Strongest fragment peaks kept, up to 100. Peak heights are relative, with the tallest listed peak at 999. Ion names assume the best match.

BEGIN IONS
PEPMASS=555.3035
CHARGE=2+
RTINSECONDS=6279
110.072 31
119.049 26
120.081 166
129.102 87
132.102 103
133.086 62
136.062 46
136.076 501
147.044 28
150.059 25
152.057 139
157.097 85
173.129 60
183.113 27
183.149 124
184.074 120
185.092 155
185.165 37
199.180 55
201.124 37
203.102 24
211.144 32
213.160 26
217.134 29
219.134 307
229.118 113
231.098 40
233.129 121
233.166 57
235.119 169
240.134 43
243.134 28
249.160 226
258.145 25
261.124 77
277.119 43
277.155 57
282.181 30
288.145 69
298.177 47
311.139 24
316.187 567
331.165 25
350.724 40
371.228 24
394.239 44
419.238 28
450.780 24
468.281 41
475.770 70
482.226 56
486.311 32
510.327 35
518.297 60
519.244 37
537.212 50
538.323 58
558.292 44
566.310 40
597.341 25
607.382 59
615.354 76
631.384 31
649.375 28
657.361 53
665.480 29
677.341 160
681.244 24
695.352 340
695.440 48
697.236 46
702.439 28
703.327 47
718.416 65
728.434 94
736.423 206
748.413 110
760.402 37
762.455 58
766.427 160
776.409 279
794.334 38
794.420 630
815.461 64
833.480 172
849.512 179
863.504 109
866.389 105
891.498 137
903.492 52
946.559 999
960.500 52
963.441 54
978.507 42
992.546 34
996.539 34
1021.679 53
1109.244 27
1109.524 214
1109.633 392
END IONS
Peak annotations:
794.420	b7
316.187	y3
695.352	b6
219.134	y2
776.409	b7-H2O
235.119	b2
120.081	F immonium
677.341	b6-H2O
766.427	a7
132.102	y1
288.145	b3-H2O
657.361	int. PALFEV
960.500	b9-H2O
298.177	y3-H2O
558.292	int. PALFE
978.507	b9
566.310	b5
201.124	y2-H2O
110.072	H immonium
282.181	int. PAL
419.238	b4
Proposed peptide: HPALFEVPSL
Match confidence: 99%
Precursor mass error: +0.7 ppm | Matched intensity: 33% | Cleavages seen: 7 of 9 | Source protein: Nuclear receptor-binding protein (NRBP1, Q9UHY1) | Residues: 324-333 | Species: Homo sapiens | Measured neutral mass: 1108.592 Da | Order not fixed by the main ion series: H1-P2, A3-L4
Likely also present: YPIEKFISL (2+, m/z 555.32): b2 261.124, y5 607.382, y6 736.423, y7 849.512, b7 891.498, y8 946.559

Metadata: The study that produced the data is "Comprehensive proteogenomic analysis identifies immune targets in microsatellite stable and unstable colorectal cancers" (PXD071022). Taxon: Homo sapiens. The workflow contained no protease digestion step. For these measurements the instrument was Orbitrap Ascend.